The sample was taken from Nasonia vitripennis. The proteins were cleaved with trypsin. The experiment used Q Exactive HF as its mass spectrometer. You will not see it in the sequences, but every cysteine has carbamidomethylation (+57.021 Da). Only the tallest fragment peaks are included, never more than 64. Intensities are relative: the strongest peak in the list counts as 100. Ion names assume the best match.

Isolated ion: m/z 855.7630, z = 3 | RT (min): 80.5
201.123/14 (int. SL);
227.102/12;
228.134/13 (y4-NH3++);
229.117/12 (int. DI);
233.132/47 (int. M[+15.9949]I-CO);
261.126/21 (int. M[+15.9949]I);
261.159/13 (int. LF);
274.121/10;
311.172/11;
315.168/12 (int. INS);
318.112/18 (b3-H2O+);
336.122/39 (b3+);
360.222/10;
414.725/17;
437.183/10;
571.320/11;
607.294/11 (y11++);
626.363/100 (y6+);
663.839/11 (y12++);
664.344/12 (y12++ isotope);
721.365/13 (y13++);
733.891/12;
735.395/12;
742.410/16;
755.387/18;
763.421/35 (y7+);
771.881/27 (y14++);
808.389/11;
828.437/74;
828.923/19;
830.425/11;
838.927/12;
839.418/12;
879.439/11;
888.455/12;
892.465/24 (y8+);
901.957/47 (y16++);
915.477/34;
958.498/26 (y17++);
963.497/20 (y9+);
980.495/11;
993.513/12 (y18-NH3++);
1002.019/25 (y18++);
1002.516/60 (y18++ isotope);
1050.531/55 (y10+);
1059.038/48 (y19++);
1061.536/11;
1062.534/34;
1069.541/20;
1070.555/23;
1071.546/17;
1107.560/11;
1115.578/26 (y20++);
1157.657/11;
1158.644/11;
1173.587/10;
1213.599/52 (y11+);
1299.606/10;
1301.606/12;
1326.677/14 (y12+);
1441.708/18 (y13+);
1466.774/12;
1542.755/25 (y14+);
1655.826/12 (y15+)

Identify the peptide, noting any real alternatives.
- STM[+15.9949]INSLFLTDIYSAEHPGPSLR: 99%